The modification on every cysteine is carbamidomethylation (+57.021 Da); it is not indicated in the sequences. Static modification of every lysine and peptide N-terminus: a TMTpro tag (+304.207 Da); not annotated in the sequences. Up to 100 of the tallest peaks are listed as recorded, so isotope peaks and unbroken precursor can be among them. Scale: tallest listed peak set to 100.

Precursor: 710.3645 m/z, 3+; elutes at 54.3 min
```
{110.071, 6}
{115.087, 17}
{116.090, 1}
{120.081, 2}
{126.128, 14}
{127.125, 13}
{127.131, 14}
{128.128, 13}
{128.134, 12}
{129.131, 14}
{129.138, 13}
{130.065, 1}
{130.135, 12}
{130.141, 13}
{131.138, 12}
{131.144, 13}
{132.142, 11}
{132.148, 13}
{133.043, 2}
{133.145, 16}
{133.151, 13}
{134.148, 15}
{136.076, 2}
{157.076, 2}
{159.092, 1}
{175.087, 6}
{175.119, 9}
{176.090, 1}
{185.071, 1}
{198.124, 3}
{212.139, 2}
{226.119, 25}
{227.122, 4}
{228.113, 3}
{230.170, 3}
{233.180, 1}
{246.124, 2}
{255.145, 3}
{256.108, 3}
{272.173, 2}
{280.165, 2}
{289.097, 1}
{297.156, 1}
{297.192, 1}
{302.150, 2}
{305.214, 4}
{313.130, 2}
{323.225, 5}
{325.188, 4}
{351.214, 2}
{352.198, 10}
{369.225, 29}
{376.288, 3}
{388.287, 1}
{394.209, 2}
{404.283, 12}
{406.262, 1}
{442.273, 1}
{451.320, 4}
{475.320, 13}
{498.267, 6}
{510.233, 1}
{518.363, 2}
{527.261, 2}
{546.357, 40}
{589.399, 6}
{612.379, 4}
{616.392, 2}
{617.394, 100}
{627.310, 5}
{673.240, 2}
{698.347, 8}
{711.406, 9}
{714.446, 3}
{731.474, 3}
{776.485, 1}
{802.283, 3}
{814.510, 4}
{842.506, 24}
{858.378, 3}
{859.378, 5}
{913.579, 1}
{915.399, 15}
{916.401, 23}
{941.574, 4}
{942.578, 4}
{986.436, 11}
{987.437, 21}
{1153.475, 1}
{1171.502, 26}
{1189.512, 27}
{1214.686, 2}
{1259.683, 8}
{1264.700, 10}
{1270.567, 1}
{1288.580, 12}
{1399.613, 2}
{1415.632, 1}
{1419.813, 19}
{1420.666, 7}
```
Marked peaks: 175.119 y1 +R; 272.173 y2 +P; 369.225 y3 +P; 498.267 y4 +E; 627.310 y5 +E; 698.347 y6 +A; 858.378 y7 +C; 915.399 y8 +G; 986.436 y9 +A; 1415.632 y12 +QVW(ox); 404.283 b1 +V; 475.320 b2 +A; 546.357 b3 +A; 617.394 b4 +A; 714.446 b5 +P; 842.506 b6 +Q; 941.574 b7 +V; 1214.686 b9 +W(ox)A; 255.145 y2-NH3; 351.214 y3-H2O; 352.198 y3-NH3; 376.288 a1; 518.363 a3; 589.399 a4; 814.510 a6; 913.579 a7; 198.124 int PQ-CO; 226.119 int PQ; 289.097 int AGC; 297.156 int APQ; 302.150 int VW(ox); 325.188 int PQV; 527.261 int PQVW(ox); 133.043 imm. C(cam); 159.092 imm. W; 305.214 whole tag; 126.128 reporter ion; 127.125 reporter ion; 127.131 reporter ion; 128.128 reporter ion; 128.134 reporter ion; 129.131 reporter ion; 129.138 reporter ion; 130.135 reporter ion; 130.141 reporter ion; 131.138 reporter ion; 131.144 reporter ion; 132.142 reporter ion; 132.148 reporter ion; 133.145 reporter ion; 133.151 reporter ion; 134.148 reporter ion; 227.122 int PQ isotope; 942.578 b7 isotope
Matches:
1) VAAAPQVW(ox)AGCAEEPPR | 0.90
Intensity explained: 69%; Backbone bonds with an ion: 16 of 16; Source protein: Drebrin (Dbn1, Q07266); Residues: 441-457; Measured neutral mass: 2128.072 Da

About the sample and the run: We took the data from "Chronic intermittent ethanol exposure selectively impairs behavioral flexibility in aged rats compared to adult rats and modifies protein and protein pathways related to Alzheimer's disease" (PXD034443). The sample was taken from Rattus norvegicus. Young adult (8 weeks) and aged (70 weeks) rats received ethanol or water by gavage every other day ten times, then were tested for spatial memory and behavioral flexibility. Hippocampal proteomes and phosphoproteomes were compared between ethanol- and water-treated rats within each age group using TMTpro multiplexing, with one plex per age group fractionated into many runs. Conditions of this sample: material: hippocampus; time: young adult (8 weeks old at start); tmt mix: ethanol gavage and water gavage rats; fraction: 20. Digested with trypsin. The spectra were recorded on Q Exactive HF.